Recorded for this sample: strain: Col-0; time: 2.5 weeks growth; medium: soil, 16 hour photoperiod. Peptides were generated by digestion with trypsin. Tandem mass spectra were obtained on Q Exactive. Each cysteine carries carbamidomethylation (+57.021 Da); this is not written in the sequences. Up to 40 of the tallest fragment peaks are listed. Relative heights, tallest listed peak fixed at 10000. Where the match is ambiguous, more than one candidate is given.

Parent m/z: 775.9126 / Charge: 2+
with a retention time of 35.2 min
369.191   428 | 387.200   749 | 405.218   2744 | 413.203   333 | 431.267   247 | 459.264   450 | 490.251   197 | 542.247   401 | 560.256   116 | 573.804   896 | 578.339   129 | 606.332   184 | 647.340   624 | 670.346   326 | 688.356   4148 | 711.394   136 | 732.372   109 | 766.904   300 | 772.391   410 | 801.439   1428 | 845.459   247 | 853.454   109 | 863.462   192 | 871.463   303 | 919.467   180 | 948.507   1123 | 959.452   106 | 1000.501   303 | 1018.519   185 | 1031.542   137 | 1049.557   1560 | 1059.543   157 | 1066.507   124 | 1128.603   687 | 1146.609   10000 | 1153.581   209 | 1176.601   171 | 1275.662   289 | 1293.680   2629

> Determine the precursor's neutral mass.
The m/z less the proton mass (1.00728), all multiplied by 2, is 1549.811 Da.

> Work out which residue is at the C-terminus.
Lysine (K).

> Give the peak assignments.
* 1146.609 = y10
* 688.356 = y6
* 405.218 = b3
* 1293.680 = y11
* 1049.557 = y9
* 801.439 = y7
* 948.507 = y8
* 573.804 = y10^2+
* 387.200 = b3-H2O
* 1128.603 = y10-H2O
* 647.340 = y11^2+
* 459.264 = int PTFL
* 542.247 = int PTDVE
* 413.203 = int PTDV
* 670.346 = y6-H2O
* 766.904 = precursor-H2O^2+
* 1275.662 = b11
* 845.459 = b7-H2O
* 490.251 = y4
* 863.462 = b7
* 1176.601 = b10
* 1031.542 = y9-H2O
* 711.394 = y12^2+
* 732.372 = b6-H2O

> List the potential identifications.
EKFPTFLPTDVEK
Probability correct: 0.99

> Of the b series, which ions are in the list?
b3, b7, b10 and b11.

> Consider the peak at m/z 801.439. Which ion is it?
What appears at m/z 801.439 is y7, namely the last 7 residues (LPTDVEK), charge 1+.

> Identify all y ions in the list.
y4, y6, y7, y8, y9, y10, y11 and y12.